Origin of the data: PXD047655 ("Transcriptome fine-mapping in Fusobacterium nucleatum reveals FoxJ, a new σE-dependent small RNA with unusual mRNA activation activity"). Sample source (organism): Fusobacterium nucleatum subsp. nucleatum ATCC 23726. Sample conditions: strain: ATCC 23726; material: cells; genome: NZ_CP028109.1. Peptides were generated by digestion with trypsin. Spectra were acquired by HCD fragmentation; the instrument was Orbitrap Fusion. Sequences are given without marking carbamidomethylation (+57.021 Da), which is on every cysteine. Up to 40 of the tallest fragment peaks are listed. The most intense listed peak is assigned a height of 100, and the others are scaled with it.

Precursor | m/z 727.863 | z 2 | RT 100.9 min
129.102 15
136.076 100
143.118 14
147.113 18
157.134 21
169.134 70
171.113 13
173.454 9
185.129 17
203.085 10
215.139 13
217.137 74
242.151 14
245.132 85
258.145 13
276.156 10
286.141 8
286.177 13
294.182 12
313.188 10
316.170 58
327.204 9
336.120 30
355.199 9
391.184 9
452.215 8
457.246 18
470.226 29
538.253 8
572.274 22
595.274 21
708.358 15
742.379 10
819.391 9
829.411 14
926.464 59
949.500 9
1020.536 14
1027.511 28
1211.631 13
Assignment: DGYVALQLGFDEK (very strong)
PTMs: none; Monoisotopic mass: 1453.7089 Da; Matched intensity: 30%; Measured neutral mass: 1453.711 Da; Order taken from the database: D1-Y3, L6-Q7
Matched peaks: y1 = 147.113 | y2 = 276.156 | y3 = 391.184 | y4 = 538.253 | y5 = 595.274 | y6 = 708.358 | y8 = 949.500 | y9 = 1020.536 | b3 = 336.120 | y1-H2O = 129.102 | y2-H2O = 258.145 | y7-NH3 = 819.391 | internal ALQ = 313.188 | imm(Y) = 136.076
Likely interfering peptide: LMAITPSGIDYFK, 2+, precursor 728.38. Ions: b2 = 245.132 | y2 = 294.182 | b3 = 316.170 | y3 = 457.246 | y4 = 572.274 | y6 = 742.379 | y7 = 829.411 | y8 = 926.464 | y9 = 1027.511 | y11 = 1211.631